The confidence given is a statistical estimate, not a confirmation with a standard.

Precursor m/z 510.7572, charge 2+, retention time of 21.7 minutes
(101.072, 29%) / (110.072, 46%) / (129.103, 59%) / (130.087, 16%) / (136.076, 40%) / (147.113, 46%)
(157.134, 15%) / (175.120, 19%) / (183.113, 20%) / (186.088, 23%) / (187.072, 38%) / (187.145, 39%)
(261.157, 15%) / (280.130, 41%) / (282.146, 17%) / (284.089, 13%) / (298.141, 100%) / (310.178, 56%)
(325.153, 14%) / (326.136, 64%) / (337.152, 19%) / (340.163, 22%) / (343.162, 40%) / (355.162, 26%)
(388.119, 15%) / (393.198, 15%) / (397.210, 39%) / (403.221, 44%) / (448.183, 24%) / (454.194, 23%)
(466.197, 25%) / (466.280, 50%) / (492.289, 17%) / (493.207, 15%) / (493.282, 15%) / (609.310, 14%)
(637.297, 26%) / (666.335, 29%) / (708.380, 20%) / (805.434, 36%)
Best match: QM[Oxidation]ELLENK [0.90]
PTMs: oxidation on M2
Calculated mass: 1019.4957 Da
Precursor mass error: +4.0 ppm
Intensity explained: 15%
Bonds covered: 2 of 7
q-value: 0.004
Taxon: Homo sapiens
Neutral mass: 1019.500 Da
Order not fixed by the main ion series: Q1-E6
Labelled peaks: 147.11 is y1, 261.16 is y2, 129.10 is y1-H2O, 130.09 is y1-NH3, 388.12 is b3-NH3, 101.07 is a1

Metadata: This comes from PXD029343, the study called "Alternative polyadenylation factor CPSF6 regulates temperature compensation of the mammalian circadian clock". The sample was obtained from Homo sapiens. The proteins underwent trypsin digestion. Instrument used: Q Exactive HF. Fragmentation used: HCD.